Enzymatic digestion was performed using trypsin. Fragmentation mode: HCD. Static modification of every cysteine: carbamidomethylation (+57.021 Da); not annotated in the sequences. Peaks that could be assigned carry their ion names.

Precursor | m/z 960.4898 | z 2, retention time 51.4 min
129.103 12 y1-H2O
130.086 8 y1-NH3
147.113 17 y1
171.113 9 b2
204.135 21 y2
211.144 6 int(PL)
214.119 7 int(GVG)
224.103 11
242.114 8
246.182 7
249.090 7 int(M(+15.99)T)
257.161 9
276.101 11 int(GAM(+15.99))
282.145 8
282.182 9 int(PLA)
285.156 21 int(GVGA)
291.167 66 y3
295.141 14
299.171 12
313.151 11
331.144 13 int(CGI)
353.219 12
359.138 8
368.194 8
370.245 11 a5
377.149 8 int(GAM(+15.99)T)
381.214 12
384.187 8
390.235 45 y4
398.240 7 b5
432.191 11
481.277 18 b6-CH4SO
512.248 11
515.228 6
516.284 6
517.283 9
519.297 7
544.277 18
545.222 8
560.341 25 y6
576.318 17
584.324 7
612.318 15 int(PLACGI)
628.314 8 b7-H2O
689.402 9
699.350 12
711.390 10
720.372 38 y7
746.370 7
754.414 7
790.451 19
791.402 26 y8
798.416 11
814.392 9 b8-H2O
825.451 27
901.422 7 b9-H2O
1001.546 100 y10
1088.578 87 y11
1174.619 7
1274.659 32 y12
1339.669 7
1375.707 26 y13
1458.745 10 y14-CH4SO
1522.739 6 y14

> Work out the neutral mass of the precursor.
The expression (m/z − 1.00728) × 2 evaluates to 1918.965 Da.

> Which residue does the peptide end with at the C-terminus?
Lysine, symbol K.

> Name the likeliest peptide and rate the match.
IGVGAM(+15.99)TWSPLACGIVSGK
How sure: 99%

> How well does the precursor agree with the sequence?
The calculated value is m/z 960.4895, and the resulting error is +0.3 ppm.